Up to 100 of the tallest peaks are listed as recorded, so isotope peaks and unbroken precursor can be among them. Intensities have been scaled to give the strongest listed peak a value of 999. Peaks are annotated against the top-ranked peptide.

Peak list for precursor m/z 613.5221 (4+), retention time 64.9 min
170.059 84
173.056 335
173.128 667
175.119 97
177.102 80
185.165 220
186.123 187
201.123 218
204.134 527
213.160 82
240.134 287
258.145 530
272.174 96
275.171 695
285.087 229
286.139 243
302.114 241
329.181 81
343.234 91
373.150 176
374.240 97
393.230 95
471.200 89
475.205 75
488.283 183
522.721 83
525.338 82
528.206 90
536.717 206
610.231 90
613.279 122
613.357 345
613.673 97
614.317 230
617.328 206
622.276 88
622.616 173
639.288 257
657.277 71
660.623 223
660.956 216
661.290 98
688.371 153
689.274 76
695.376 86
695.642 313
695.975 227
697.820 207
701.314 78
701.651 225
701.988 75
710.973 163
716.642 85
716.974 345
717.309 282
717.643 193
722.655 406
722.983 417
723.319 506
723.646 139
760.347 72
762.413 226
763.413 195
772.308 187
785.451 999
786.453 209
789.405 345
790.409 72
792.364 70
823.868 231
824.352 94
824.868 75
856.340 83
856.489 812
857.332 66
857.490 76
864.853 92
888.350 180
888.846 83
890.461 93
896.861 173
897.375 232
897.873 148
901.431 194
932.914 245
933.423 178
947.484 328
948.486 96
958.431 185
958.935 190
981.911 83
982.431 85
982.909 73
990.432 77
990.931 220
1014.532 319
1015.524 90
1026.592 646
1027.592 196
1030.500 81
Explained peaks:
173.056	b2
186.123	y2-H2O
204.134	y2
258.145	a3
275.171	y3
286.139	b3
373.150	int(WDA)
374.240	y4
471.200	int(DAFH)
488.283	y5
617.328	y6
622.276	y17 3+
622.616	y17 3+ isotope
660.623	y18 3+
660.956	y18 3+ isotope
661.290	y18 3+ 2nd isotope
688.371	y7
697.820	y13 2+
722.655	y19 3+
722.983	y19 3+ isotope
723.319	y19 3+ 2nd isotope
760.347	y20 3+
772.308	b13-H2O 2+
789.405	y8
790.409	y8 isotope
823.868	y15 2+
890.461	y9
932.914	y17 2+
933.423	y17 2+ isotope
947.484	y10
948.486	y10 isotope
958.431	y18-CH4SO 2+
958.935	y18-CH4SO 2+ isotope
981.911	y18-NH3 2+
990.432	y18 2+
Peptide: DGLWDAFHDYHM[Oxidation]GTTAENVAGK
Confidence: high, 99%
Formula: C107H151N29O36S; Calculated monoisotopic mass: 2450.0597 Da; Error: -0.2 ppm; Explained intensity: 40%; Bonds covered: 15 of 21; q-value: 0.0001; Protein: Acetyl-CoA acetyltransferase (Pden_2026, A1B3M4); Residues: 145-166; Observed mass: 2450.059 Da; Residues the ladder does not order: D1-G2, A6-F7, H8-D9, Y10-M12, G21-K22

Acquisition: organism=Paracoccus denitrificans SD1. Recorded for this sample: material: cells. The protease used was trypsin. Fragmentation was carried out by HCD, with Orbitrap Exploris 480 as the instrument.